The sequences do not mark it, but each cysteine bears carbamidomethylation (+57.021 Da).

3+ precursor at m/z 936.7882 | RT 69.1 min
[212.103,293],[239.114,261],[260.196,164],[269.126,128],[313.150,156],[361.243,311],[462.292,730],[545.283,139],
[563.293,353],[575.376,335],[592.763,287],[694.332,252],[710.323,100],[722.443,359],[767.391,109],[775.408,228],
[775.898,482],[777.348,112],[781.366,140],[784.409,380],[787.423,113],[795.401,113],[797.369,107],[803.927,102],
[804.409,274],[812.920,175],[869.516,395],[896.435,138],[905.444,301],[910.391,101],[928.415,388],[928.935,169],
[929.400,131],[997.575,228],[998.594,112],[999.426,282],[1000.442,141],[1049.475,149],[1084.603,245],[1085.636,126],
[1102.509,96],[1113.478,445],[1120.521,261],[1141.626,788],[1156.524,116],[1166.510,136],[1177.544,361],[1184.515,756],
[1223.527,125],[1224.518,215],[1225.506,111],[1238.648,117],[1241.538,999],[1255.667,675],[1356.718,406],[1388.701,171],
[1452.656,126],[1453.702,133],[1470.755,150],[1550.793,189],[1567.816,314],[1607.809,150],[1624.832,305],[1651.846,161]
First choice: HTGPGIMSM[+15.9949]ANAGPNTNGSQFFITTIK
Assignment confidence: 0.90
Lower-ranked matches: HTGPGIM[+15.9949]SMANAGPNTNGSQFFITTIK - 0.05
Mods: oxidation on M9 | Formula: C121H190N34O39S2 | Calculated monoisotopic mass: 2807.3371 Da | Error: +2.0 ppm | Explained intensity: 80% | Cleavages seen: 19 of 26 | Source protein: Peptidyl-prolyl cis-trans isomerase (100114083, K7IM71) | Location: 92-118 | Species: Nasonia vitripennis | Observed mass: 2807.343 Da
Interpreted peaks, taking the likeliest candidate: 260.196 [y2] | 361.243 [y3] | 462.292 [y4] | 575.376 [y5] | 722.443 [y6] | 869.516 [y7] | 997.575 [y8] | 1084.603 [y9] | 1141.626 [y10] | 1255.667 [y11] | 1356.718 [y12] | 1470.755 [y13] | 1567.816 [y14] | 784.409 [y14(2+)] | 1624.832 [y15] | 812.920 [y15(2+)] | 239.114 [b2] | 563.293 [b6] | 694.332 [b7] | 781.366 [b8] | 1113.478 [b11] | 1184.515 [b12] | 592.763 [b12(2+)] | 1241.538 [b13] | 777.348 [b16(2+)] | 1238.648 [y11-NH3] | 1550.793 [y14-NH3] | 775.408 [y14-H2O(2+)] | 775.898 [y14-NH3(2+)] | 1607.809 [y15-NH3] | 804.409 [y15-NH3(2+)] | 545.283 [b6-H2O] | 910.391 [b9-H2O] | 1049.475 [b11-CH4SO] | 1120.521 [b12-CH4SO] | 1166.510 [b12-H2O] | 1177.544 [b13-CH4SO] | 1223.527 [b13-H2O] | 1224.518 [b13-NH3] | 1156.524 [a12] | 212.103 [internal PN] | 269.126 [internal GPN] | 313.150 [internal PNT]

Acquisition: The sample was taken from Nasonia vitripennis. Proteolysis was carried out with trypsin. The data come from Q Exactive HF.